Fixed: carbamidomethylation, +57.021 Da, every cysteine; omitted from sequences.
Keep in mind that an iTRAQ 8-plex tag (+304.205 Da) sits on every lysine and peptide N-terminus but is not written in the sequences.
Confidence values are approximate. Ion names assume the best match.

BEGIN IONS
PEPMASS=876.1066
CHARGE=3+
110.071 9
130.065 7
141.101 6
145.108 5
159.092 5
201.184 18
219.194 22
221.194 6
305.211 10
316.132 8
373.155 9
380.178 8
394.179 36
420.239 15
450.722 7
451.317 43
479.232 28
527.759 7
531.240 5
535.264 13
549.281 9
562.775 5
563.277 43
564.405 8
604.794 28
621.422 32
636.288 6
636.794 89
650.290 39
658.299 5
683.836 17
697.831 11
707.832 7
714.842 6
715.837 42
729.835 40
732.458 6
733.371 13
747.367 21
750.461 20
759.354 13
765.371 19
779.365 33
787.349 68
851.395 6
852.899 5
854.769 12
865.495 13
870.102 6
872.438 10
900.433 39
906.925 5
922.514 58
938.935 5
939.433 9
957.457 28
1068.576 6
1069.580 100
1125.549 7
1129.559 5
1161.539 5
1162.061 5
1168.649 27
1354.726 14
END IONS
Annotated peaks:
451.317  y1
564.405  y2
621.422  y3
750.461  y4
865.495  y5
922.514  y6
1069.580  y7
1168.649  y8
1354.726  y9
420.239  b1
535.264  b2
650.290  b3
787.349  b4
394.179  b4(2+)
900.433  b5
450.722  b5(2+)
957.457  b6
479.232  b6(2+)
527.759  b7(2+)
1125.549  b8
563.277  b8(2+)
636.794  b9(2+)
729.835  b10(2+)
779.365  b11(2+)
852.899  b12(2+)
938.935  b14(2+)
732.458  y4-H2O
759.354  a4
872.438  a5
854.769  precursor-CH4SO(3+)
870.102  precursor-H2O(3+)
316.132  internal PAM(ox)
373.155  internal GPAM(ox)
110.071  immonium H
159.092  immonium W
305.211  whole tag
939.433  b14(2+) isotope
Top hit: DDDHIGPAM(ox)WVFGDEGLK (high, 99%)
Modifications: oxidation on M9
Formula: C103[13C]14H176N28[15N]2O36S
Theoretical neutral mass: 2625.2995 Da
Mass error: -0.6 ppm
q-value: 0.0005

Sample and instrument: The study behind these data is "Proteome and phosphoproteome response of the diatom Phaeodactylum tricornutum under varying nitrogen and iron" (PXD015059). Species: Phaeodactylum tricornutum. Sample details: material: cells. Digestion enzyme: trypsin. The mass spectrometer was LTQ Orbitrap Velos.